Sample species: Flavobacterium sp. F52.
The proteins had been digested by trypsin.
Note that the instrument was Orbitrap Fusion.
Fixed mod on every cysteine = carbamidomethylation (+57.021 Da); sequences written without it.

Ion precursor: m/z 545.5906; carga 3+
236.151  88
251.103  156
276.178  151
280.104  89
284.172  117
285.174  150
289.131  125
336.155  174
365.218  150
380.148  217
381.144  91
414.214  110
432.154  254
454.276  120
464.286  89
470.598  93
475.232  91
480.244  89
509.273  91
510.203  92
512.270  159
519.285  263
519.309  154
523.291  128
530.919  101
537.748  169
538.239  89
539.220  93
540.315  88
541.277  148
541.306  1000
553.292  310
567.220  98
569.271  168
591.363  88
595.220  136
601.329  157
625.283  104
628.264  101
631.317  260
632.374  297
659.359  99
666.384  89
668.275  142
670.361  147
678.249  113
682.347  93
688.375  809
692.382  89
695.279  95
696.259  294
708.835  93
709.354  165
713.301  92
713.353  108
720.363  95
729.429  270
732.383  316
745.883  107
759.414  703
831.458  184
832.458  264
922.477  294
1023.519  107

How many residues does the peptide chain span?
Residues: 13.

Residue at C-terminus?
Lysine (K).

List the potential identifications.
WFDYTYAFSGLHK (prob. 0.99)

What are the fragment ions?
541.306 [y5] | 688.375 [y6] | 759.414 [y7] | 922.477 [y8] | 380.148 [DYT internal] | 336.155 [TYA internal] | 512.270 [y9²⁺] | 670.361 [y6-H2O] | 523.291 [y5-H2O] | 454.276 [y4] | 284.172 [y2] | 1023.519 [y9] | 695.279 [b5-H2O] | 713.301 [b5]

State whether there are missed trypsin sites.
Count: 0.